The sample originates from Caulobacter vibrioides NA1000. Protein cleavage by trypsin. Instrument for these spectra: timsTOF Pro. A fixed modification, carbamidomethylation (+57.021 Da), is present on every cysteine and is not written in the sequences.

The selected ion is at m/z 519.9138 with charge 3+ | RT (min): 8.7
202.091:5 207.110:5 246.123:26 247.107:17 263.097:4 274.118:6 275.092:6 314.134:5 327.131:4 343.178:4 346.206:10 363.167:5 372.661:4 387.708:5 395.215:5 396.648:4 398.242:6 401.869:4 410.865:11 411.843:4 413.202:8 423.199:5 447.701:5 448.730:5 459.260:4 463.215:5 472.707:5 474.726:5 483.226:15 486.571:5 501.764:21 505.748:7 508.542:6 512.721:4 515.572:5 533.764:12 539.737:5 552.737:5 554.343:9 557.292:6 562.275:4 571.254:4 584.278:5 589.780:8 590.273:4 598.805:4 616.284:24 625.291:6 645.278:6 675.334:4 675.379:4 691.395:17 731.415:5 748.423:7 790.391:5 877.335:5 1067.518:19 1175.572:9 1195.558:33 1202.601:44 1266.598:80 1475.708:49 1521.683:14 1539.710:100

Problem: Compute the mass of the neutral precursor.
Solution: 1556.720 Da, obtained as 3 × (m/z − 1.00728).

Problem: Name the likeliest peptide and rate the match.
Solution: QYAEGNM(+15.99)GHRPGPK
P(correct): 0.99

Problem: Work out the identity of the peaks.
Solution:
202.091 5 ?
207.110 5 ?
246.123 26 ?
247.107 17 ?
263.097 4 ?
274.118 6 b2-H2O
275.092 6 ?
314.134 5 ?
327.131 4 ?
343.178 4 ?
346.206 10 y6 2+
363.167 5 b3
372.661 4 ?
387.708 5 ?
395.215 5 ?
396.648 4 ?
398.242 6 y4
401.869 4 ?
410.865 11 ?
411.843 4 ?
413.202 8 ?
423.199 5 ?
447.701 5 ?
448.730 5 ?
459.260 4 ?
463.215 5 ?
472.707 5 ?
474.726 5 ?
483.226 15 ?
486.571 5 ?
501.764 21 y10-CH4SO 2+
505.748 7 ?
508.542 6 ?
512.721 4 ?
515.572 5 ?
533.764 12 y10 2+
539.737 5 ?
552.737 5 ?
554.343 9 y5
557.292 6 ?
562.275 4 ?
571.254 4 ?
584.278 5 ?
589.780 8 y11-NH3 2+
590.273 4 ?
598.805 4 ?
616.284 24 ?
625.291 6 y12-NH3 2+
645.278 6 ?
675.334 4 ?
675.379 4 ?
691.395 17 y6
731.415 5 ?
748.423 7 y7
790.391 5 ?
877.335 5 ?
1067.518 19 ?
1175.572 9 ?
1195.558 33 y11
1202.601 44 y12-CH4SO
1266.598 80 y12
1475.708 49 ?
1521.683 14 ?
1539.710 100 ?

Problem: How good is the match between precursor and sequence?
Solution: Theory gives m/z 519.9124; the error is then +2.7 ppm.